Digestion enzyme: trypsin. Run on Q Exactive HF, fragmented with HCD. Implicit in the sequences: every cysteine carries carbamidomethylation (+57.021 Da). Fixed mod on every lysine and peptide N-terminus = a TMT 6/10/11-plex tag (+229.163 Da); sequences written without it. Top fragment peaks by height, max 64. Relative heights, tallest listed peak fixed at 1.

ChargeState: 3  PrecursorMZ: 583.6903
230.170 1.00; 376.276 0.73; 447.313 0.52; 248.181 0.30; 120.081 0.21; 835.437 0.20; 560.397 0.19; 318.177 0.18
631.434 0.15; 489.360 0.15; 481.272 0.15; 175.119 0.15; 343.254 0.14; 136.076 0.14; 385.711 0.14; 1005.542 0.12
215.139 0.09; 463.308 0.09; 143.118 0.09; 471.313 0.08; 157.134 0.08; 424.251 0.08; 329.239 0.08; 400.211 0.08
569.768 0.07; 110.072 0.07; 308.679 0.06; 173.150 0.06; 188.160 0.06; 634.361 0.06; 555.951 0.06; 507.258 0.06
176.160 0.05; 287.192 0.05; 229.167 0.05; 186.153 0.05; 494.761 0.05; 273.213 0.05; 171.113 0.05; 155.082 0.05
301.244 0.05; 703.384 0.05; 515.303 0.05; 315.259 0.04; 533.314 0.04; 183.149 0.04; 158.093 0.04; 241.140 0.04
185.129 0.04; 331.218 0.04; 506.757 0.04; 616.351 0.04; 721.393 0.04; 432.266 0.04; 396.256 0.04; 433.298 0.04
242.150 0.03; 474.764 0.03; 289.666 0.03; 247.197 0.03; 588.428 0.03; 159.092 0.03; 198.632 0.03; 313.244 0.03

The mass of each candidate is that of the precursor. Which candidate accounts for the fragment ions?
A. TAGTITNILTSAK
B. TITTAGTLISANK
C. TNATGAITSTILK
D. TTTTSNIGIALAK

The peptide is TTTTSNIGIALAK (D). Match counts for b and y ions: 3 for A, 2 for B, 3 for C and 11 for D.

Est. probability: 99%
Interpreted peaks:
y1 +K 376.276
y2 +A 447.313
y3 +L 560.397
y4 +A 631.434
b1 +T 331.218
b2 +T 432.266
b3 +T 533.314
b4 +T 634.361
b5 +S 721.393
b6 +N 835.437
b8 +IG 1005.542
b3-H2O 515.303
b4-H2O 616.351
b5-H2O 703.384
int(GIA) 242.150
whole tag 230.170